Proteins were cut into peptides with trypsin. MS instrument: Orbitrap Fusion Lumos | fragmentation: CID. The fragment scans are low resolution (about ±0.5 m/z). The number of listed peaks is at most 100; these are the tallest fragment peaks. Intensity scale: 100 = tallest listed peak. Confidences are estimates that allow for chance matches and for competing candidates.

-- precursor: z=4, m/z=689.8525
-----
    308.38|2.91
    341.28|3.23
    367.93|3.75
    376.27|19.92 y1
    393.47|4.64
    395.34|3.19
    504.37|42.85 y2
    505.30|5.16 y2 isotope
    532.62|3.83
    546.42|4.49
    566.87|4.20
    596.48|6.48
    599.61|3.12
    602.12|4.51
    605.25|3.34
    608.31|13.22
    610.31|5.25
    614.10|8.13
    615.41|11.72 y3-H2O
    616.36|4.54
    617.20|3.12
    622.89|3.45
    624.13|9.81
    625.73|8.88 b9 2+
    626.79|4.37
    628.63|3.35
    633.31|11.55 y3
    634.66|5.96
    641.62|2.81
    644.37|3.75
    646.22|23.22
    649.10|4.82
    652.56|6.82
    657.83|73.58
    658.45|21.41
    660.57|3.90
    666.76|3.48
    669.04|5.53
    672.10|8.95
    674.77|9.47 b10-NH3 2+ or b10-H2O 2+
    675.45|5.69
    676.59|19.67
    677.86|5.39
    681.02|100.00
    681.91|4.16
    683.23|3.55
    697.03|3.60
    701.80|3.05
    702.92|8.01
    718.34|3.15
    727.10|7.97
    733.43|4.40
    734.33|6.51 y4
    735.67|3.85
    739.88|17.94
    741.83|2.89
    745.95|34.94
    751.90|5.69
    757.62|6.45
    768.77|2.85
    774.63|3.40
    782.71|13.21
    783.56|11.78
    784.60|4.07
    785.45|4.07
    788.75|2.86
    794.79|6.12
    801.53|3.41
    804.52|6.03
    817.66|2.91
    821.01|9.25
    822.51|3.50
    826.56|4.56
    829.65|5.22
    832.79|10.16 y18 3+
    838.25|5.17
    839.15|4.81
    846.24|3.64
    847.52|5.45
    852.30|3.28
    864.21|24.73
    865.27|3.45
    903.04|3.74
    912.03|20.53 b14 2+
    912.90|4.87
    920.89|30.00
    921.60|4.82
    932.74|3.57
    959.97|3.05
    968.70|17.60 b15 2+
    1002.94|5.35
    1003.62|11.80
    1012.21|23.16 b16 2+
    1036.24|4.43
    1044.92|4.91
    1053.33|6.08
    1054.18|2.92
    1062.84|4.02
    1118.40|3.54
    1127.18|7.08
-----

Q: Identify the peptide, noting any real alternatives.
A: {"FLGSDEEDK(+229.16)DSLQELSTEQK(+229.16)": "99%"}